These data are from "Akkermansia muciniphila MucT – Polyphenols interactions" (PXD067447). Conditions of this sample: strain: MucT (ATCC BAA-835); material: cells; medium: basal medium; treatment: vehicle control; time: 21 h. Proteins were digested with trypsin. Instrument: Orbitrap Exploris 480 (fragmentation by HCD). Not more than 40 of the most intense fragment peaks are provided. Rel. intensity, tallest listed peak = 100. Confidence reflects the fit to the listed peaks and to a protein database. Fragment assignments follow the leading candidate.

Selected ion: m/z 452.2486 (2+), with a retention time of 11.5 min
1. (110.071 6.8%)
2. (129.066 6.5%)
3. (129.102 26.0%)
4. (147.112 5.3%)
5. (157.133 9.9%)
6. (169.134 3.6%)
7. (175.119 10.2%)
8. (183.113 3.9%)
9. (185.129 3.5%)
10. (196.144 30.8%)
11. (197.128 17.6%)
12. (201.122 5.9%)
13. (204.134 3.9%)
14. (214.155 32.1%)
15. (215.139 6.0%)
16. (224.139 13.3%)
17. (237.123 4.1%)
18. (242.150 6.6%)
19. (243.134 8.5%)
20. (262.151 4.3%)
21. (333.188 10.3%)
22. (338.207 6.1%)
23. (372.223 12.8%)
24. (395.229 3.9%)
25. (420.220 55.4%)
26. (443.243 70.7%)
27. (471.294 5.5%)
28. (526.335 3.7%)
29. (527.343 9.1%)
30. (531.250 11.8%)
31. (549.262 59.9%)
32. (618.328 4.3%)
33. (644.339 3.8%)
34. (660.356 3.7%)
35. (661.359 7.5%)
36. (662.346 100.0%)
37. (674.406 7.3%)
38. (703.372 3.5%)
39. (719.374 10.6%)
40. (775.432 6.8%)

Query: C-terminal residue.
R (arginine).

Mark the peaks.
175.119 -> y1+ +R; 262.151 -> y2+ +S; 333.188 -> y3+ +A; 420.220 -> y4+ +S; 549.262 -> y5+ +E; 662.346 -> y6+ +L; 775.432 -> y7+ +I; 242.150 -> b2+ +QI; 531.250 -> y5-H2O+; 644.339 -> y6-H2O+; 224.139 -> b2-H2O+; 338.207 -> b3-NH3+; 214.155 -> a2+; 443.243 -> precursor-H2O++; 215.139 -> LE-CO internal; 243.134 -> LE internal

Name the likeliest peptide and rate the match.
QILESASR 0.99

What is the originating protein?
Cytochrome C family protein (Amuc_0379, B2UNA6), residues 757 to 764.